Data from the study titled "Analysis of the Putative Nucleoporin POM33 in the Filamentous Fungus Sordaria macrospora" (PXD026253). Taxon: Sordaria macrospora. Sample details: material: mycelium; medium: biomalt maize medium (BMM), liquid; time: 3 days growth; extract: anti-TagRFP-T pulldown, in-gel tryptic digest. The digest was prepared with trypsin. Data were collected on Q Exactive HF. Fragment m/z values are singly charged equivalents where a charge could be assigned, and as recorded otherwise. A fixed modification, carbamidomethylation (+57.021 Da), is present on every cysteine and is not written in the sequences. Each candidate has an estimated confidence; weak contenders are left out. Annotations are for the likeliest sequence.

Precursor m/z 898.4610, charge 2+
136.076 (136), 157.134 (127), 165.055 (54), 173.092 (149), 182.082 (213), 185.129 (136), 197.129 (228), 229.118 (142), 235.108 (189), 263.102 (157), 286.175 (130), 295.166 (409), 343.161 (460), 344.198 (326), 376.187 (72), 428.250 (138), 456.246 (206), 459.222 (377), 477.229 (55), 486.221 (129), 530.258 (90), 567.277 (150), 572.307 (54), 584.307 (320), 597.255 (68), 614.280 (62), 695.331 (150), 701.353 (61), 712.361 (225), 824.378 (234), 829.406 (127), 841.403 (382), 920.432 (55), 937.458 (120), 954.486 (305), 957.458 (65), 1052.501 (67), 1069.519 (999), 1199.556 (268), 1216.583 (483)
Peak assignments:
  136.076 imm Y
  157.134 int(AL-CO)
  173.092 int(TA)
  182.082 y1
  185.129 int(AL)
  229.118 b2
  235.108 int(DF-CO)
  263.102 int(DF)
  286.175 int(LTA)
  295.166 y2
  343.161 b3
  376.187 int(IDF)
  428.250 a4
  456.246 b4
  486.221 int(QEID)
  567.277 b5-NH3
  584.307 b5
  695.331 b6-NH3
  712.361 b6
  824.378 b7-NH3
  841.403 b7
  937.458 b8-NH3
  954.486 b8
  1052.501 b9-NH3
  1069.519 b9
  1199.556 b10-NH3
  1216.583 b10
Proposed sequence: LDNLQQEIDFLTALY, 99%
Modifications: none
Chemical formula: C82H126N18O27
Theoretical neutral mass: 1794.9040 Da
Precursor error: +1.9 ppm
Backbone bonds with an ion: 11 of 14
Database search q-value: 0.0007
Organism: Homo sapiens
Peptide ends: one end was not made by the enzyme
Residues whose order the peaks leave open: L1-D2, L11-A13